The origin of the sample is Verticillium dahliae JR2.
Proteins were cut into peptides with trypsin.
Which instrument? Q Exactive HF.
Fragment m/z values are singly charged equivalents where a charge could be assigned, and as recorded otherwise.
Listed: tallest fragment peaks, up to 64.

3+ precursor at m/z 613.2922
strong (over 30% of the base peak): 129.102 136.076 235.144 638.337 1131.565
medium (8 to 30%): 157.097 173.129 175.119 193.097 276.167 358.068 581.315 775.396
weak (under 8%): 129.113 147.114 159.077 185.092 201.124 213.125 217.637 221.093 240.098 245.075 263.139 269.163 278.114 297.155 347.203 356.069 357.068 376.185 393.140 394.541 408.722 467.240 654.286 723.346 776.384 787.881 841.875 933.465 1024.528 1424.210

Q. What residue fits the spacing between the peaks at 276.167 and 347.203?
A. A difference of 71.036 is observed; it matches alanine (A), residue mass 71.037.

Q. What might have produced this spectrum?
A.
* GVTGYNDPTGTHGPHATR	near certain

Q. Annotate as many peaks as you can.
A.
175.12 → y1
276.17 → y2
347.20 → y3
581.32 → y5
638.34 → y6
775.40 → y7
933.47 → y9
467.24 → y9(2+)
1131.57 → y11
157.10 → b2
297.16 → b4-H2O
129.10 → a2
159.08 → int TG
173.13 → int VT-CO
193.10 → int GY-CO
201.12 → int VT
221.09 → int GY
278.11 → int YN
393.14 → int YND
129.11 → immonium R
136.08 → immonium Y

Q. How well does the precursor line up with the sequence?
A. By calculation the m/z is 613.2907, which means an error of +2.4 ppm.

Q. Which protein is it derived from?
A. Uncharacterized protein (BJF96_g519, A0AA44WRB0), residues 74 to 91.